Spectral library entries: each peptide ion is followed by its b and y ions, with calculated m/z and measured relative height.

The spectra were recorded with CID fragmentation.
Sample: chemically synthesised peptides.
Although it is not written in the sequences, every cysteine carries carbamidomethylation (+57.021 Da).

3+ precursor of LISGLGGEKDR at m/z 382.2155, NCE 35
<peaks>
(175.1190;2) = y1;
(227.1754;10) = b2;
(274.1454;1) = y4^2;
(290.1459;1) = y2;
(302.6561;1) = y5^2;
(314.2074;1) = b3;
(331.1668;1) = y6^2;
(416.2196;4) = y8^2;
(418.2408;1) = y3;
(428.2504;1) = b9^2;
(459.7356;100) = y9^2;
(485.7638;1) = b10^2;
(516.2776;6) = y10^2;
(541.3344;1) = b6;
(547.2834;1) = y4;
(598.3559;1) = b7;
(604.3049;1) = y5;
(661.3264;1) = y6;
(727.3985;1) = b8;
(855.4935;1) = b9
</peaks>

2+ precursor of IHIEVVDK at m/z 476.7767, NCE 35
<peaks>
(147.1128;2) = y1;
(247.1421;1) = b4^2;
(251.1503;53) = b2;
(262.1397;4) = y2;
(346.2105;1) = b6^2;
(351.7053;1) = y6^2;
(361.2082;2) = y3;
(364.2343;14) = b3;
(403.7240;1) = b7^2;
(420.2347;83) = y7^2;
(460.2766;5) = y4;
(493.2769;2) = b4;
(589.3192;19) = y5;
(592.3453;4) = b5;
(691.4138;6) = b6;
(702.4033;100) = y6;
(806.4407;7) = b7;
(839.4622;3) = y7
</peaks>

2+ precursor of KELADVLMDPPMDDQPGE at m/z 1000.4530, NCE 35
<peaks>
(302.1347;4) = y3;
(371.2289;2) = b3;
(430.1932;2) = y4;
(442.2660;2) = b4;
(508.2601;1) = b9^2;
(545.2202;1) = y5;
(557.2930;4) = b5;
(605.3128;1) = b11^2;
(656.3614;9) = b6;
(660.2471;1) = y6;
(728.3466;2) = b13^2;
(769.4454;15) = b7;
(791.2876;2) = y7;
(849.8893;3) = b15^2;
(888.3404;5) = y8;
(898.4157;4) = b16^2;
(900.4859;30) = b8;
(926.9264;36) = b17^2;
(985.3931;100) = y9
</peaks>

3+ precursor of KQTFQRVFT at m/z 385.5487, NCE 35
<peaks>
(120.0655;17) = y1;
(129.0840;8) = b2^2;
(253.1421;5) = b4^2;
(257.1608;4) = b2;
(261.6554;1) = y4^2;
(267.1339;9) = y2;
(317.1714;11) = b5^2;
(325.6847;5) = y5^2;
(358.2085;12) = b3;
(366.2024;4) = y3;
(395.2219;14) = b6^2;
(399.2189;2) = y6^2;
(444.7561;25) = b7^2;
(449.7427;2) = y7^2;
(505.2769;11) = b4;
(518.2903;100) = b8^2;
(522.3035;12) = y4;
(633.3355;2) = b5;
(650.3621;9) = y5;
(789.4366;1) = b6;
(797.4304;1) = y6;
(888.5050;1) = b7
</peaks>